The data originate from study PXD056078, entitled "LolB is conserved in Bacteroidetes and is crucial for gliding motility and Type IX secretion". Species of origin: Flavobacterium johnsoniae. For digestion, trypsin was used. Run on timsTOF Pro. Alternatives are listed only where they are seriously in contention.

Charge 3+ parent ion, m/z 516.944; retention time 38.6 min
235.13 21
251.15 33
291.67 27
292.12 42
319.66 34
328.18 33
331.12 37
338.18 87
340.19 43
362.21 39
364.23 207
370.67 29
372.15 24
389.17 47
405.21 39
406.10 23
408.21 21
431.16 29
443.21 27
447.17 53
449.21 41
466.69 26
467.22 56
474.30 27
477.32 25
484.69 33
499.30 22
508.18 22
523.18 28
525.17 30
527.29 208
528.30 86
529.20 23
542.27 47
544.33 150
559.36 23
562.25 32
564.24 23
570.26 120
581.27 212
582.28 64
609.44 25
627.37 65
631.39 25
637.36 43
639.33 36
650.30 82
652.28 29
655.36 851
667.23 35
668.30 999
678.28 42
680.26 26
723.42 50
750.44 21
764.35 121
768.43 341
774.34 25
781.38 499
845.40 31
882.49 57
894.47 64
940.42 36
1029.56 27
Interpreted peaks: b2 = 251.15, b5(2+) = 328.18, y2 = 338.18, b3 = 364.23, y3-H2O = 449.21, y3 = 467.22, a4 = 499.30, b4 = 527.29, HLYQ internal = 542.27, y4-NH3 = 564.24, y4 = 581.27, y5-H2O = 650.30, b5 = 655.36, y5 = 668.30, b6-H2O = 750.44, y6-NH3 = 764.35, b6 = 768.43, y6 = 781.38, y7 = 894.47
Call: LHLYQILSNEYR
Reliability: 0.99
Mods: none
Bond coverage: 9 of 11
Protein match: UDP-N-acetylmuramyl pentapeptide phosphotransferase/UDP-N-acetylglucosamine-1-phosphate transferase (Fjoh_0336, A5FN51)
Protein's organism: Flavobacterium johnsoniae
Order not shown by the fragments: L1-H2, Y11-R12